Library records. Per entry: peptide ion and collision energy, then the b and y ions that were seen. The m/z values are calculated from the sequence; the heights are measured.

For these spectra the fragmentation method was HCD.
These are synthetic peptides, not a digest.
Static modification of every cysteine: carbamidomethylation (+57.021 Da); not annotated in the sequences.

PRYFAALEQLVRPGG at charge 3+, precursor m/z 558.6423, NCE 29
1076.55:0.170 b9; 968.55:0.040 y9; 948.49:0.310 b8; 855.47:0.300 y8;
819.45:0.570 b7; 726.43:0.650 y7; 722.91:0.370 b12++; 706.37:0.970 b6;
635.33:0.200 b5; 598.37:0.690 y6; 595.32:0.050 b10++; 564.29:0.030 b4;
538.78:0.200 b9++; 485.28:1.000 y5; 474.75:0.210 b8++; 410.23:0.100 b7++;
386.21:0.440 y4; 353.69:0.200 b6++; 318.17:0.070 b5++; 299.69:0.040 y6++;
254.16:0.030 b2; 230.11:0.320 y3; 133.06:0.010 y2

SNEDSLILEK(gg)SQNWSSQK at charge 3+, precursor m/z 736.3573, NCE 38
1448.71:0.180 y11; 1335.63:0.170 y10; 1206.59:0.290 y9; 964.45:0.840 y8;
877.42:0.250 y7; 749.36:0.510 y6; 635.31:0.460 y5; 603.80:0.160 y9++;
449.24:0.740 y4; 446.15:0.080 b4; 362.20:0.510 y3; 331.12:0.140 b3;
275.17:0.150 y2; 202.08:1.000 b2; 147.11:0.510 y1

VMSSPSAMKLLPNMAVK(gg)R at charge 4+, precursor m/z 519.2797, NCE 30
1155.67:0.080 y9; 1145.61:0.090 b11; 1042.58:0.070 y8; 1032.52:0.060 b10;
929.50:0.390 y7; 922.50:0.100 y16++; 878.98:0.070 y15++; 835.47:0.430 y14++;
832.45:0.160 y6; 786.94:0.320 y13++; 743.42:0.170 y12++; 718.40:0.340 y5;
707.90:0.100 y11++; 678.85:0.060 b13++; 587.36:1.000 y4; 586.32:0.070 y15+++;
573.31:0.090 b11++; 557.31:0.970 y14+++; 516.33:0.920 y3; 502.23:0.060 b5;
472.27:0.040 y11+++; 465.25:0.460 y7++; 417.26:0.340 y2; 405.18:0.060 b4;
359.71:0.050 y5++; 294.18:0.110 y4++; 258.67:0.050 y3++; 231.12:0.390 b2;
175.12:0.210 y1

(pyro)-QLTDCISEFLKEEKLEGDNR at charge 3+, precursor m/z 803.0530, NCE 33
1477.76:0.020 y12; 1447.68:0.020 b12; 1330.70:0.040 y11; 1217.61:0.150 y10;
1092.02:0.040 y18++; 1089.52:0.240 y9; 1060.00:0.030 b18++; 1041.49:0.160 y17++;
983.98:0.200 y16++; 960.47:0.140 y8; 903.97:0.380 y15++; 847.42:1.000 y14++;
831.43:0.180 y7; 803.91:0.140 y13++; 801.34:0.020 b7; 739.39:0.210 y12++;
714.31:0.050 b6; 703.34:0.340 y6; 665.85:0.130 y11++; 609.31:0.190 y10++;
601.23:0.170 b5; 590.25:0.270 y5; 545.26:0.050 y9++; 480.74:0.040 y8++;
461.21:0.220 y4; 441.20:0.290 b4; 416.22:0.040 y7++; 404.19:0.010 y3;
326.17:0.220 b3; 289.16:0.710 y2; 225.12:0.080 b2; 175.12:0.050 y1

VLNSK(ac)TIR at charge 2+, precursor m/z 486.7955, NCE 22
873.52:0.080 y7; 760.43:1.000 y6; 646.39:0.210 y5; 559.36:0.070 y4;
437.26:0.180 y7++; 414.23:0.030 b4; 389.25:0.060 y3; 380.72:0.260 y6++;
327.20:0.080 b3; 288.20:0.030 y2; 213.16:0.410 b2; 175.12:0.060 y1

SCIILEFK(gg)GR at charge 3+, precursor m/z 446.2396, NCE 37
976.56:0.110 y7; 863.47:0.510 y6; 750.39:0.570 y5; 716.36:0.020 b6;
621.35:0.790 y4; 587.32:0.030 b5; 474.28:0.460 y3; 361.15:0.690 b3;
311.18:0.050 y4++; 248.07:1.000 b2; 232.14:0.560 y2; 175.12:0.160 y1

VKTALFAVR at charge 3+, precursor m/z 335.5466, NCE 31
777.46:0.030 y7; 676.41:0.030 y6; 605.38:0.030 y5; 513.34:0.060 b5;
492.29:0.530 y4; 453.28:0.010 y8++; 400.26:0.070 b4; 345.22:1.000 y3;
329.22:0.010 b3; 274.19:0.320 y2; 246.65:0.040 y4++; 228.17:0.050 b2;
175.12:0.440 y1; 173.12:0.020 y3++